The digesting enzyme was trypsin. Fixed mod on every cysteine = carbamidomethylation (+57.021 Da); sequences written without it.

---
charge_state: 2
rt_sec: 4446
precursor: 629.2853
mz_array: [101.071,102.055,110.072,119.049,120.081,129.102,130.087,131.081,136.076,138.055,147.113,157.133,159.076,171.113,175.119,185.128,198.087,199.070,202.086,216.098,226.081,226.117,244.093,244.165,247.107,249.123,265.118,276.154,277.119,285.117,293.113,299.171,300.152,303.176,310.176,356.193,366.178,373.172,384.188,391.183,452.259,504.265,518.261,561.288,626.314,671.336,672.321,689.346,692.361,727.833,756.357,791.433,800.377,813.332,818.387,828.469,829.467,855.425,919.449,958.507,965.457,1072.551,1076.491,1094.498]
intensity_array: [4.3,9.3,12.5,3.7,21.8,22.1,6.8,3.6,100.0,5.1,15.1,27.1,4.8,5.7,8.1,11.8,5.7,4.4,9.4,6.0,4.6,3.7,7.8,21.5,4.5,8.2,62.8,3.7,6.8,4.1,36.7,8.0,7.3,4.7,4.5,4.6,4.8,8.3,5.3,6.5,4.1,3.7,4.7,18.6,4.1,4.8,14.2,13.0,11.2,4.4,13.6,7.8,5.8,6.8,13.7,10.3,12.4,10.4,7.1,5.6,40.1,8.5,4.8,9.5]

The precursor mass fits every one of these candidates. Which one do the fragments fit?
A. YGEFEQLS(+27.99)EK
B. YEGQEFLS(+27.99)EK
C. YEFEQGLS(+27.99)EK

Choose C, YEFEQGLS(+27.99)EK. Compare the matched b and y ions: 5 for A, 7 for B and 10 for C.

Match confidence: high
Ions assigned: 147.11 y1 +K, 276.15 y2 +E, 391.18 y3 +S(+27.99), 504.27 y4 +L, 561.29 y5 +G, 689.35 y6 +Q, 818.39 y7 +E, 965.46 y8 +F, 1094.50 y9 +E, 293.11 b2 +YE, 129.10 y1-H2O, 130.09 y1-NH3, 373.17 y3-H2O, 671.34 y6-H2O, 672.32 y6-NH3, 800.38 y7-H2O, 1076.49 y9-H2O, 265.12 a2, 171.11 GL internal, 249.12 EF-CO internal, 277.12 EF internal, 299.17 QGL internal, 101.07 Imm-Q, 102.06 Imm-E, 120.08 Imm-F, 136.08 Imm-Y